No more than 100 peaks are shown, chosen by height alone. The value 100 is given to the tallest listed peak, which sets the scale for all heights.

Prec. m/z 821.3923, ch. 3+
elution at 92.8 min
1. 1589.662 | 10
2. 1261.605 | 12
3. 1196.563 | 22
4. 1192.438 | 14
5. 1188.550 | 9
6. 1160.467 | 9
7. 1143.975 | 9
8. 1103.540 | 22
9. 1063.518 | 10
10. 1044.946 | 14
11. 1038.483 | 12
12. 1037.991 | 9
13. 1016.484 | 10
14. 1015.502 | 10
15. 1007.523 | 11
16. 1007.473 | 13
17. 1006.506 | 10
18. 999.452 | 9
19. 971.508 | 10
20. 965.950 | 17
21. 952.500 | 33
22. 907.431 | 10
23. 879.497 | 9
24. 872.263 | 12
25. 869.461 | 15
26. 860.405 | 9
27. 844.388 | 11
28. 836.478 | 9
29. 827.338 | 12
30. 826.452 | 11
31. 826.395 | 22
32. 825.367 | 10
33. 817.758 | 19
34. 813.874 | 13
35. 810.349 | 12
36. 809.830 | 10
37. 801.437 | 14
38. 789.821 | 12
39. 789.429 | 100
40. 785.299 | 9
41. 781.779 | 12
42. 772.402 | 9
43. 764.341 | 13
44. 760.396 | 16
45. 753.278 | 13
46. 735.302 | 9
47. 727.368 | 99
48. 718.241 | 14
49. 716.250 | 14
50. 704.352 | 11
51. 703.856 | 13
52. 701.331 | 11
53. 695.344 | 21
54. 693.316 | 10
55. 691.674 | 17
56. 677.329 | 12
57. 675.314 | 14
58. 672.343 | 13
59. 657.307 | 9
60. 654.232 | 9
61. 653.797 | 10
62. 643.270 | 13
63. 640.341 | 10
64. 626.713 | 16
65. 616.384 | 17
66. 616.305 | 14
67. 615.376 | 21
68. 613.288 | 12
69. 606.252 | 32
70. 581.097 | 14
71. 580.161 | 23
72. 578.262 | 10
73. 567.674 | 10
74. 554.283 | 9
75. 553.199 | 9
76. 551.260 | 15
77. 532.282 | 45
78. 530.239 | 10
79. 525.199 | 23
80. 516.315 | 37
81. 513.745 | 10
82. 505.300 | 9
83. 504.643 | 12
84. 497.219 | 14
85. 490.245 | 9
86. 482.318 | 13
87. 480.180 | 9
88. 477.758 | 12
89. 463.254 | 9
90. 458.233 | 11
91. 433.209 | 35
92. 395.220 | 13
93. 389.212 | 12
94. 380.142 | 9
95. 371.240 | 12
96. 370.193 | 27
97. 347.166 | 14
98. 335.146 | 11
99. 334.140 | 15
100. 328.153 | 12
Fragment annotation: 516.32 y4, 615.38 y5 +V, 789.43 y6 +C(pam), 395.22 y6++, 952.50 y7 +Y, 1196.56 y9 +DE, 703.86 y11++ +PI, 965.95 y15++, 1015.50 y16++ +V, 334.14 b3 +GFE, 433.21 b4 +V, 532.28 b5 +V, 695.34 b6 +Y, 826.40 b7 +M, 772.40 y6-NH3, 1063.52 y8-H2O, 677.33 b6-H2O, 328.15 internal-TEP, 525.20 internal-YMTE, 530.24 internal-C(pam)VQQ, 616.38 y5 iso1, 704.35 y11++ iso1
Ranking:
1. GFEVVYMTEPIDEYC(pam)VQQLK (0.99)
Mods: propionamide on C15
Chemical formula: C111H168N24O35S2
Mass error: +0.2 ppm
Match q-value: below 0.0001
Precursor neutral mass: 2461.155 Da

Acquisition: Derived from Homo sapiens. Experimental condition: material: cerebral cortex; clinical group: Alzheimer disease; extract: sarkosyl-insoluble fraction. Digested with trypsin. The mass spectrometer used for acquisition was timsTOF Pro.